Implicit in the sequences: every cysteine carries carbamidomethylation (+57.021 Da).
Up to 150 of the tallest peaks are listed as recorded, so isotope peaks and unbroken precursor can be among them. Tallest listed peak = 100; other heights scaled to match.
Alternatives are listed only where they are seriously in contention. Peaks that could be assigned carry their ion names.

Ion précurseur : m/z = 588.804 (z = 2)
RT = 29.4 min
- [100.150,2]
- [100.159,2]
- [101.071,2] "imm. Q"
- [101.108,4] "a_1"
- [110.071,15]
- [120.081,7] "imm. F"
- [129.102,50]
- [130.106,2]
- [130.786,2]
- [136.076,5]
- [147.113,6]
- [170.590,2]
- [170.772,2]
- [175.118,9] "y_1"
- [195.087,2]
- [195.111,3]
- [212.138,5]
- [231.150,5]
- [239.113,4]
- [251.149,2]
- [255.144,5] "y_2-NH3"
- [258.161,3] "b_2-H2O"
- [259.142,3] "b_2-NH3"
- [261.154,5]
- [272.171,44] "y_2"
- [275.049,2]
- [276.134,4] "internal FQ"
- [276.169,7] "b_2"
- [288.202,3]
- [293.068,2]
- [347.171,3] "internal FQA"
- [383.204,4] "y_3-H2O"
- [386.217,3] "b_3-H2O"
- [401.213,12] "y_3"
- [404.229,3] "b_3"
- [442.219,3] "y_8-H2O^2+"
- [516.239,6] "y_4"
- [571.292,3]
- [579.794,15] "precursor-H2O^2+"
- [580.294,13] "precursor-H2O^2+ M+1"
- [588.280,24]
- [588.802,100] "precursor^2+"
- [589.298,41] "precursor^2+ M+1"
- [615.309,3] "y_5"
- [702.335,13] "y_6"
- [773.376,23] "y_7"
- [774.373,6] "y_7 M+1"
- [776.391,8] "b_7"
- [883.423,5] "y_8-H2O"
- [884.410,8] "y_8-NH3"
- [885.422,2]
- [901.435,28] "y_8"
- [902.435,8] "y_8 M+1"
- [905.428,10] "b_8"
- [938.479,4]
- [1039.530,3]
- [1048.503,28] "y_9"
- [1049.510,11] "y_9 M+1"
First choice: KFQASVDEPR
Certainty: very high, 99%
Also possible: none in contention
Modifications: none; Chemical formula: C51H81N15O17; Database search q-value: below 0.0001; Neutral mass: 1175.593 Da; Order not fixed by the main ion series: none

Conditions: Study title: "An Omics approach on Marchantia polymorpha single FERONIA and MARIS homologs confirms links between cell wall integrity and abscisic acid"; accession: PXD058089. The sample was obtained from Marchantia polymorpha. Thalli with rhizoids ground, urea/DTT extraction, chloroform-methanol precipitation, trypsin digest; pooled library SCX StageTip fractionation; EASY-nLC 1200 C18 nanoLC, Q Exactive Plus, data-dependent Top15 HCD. Proteins were digested with trypsin. MS2 spectra: HCD, acquired on Q Exactive Plus.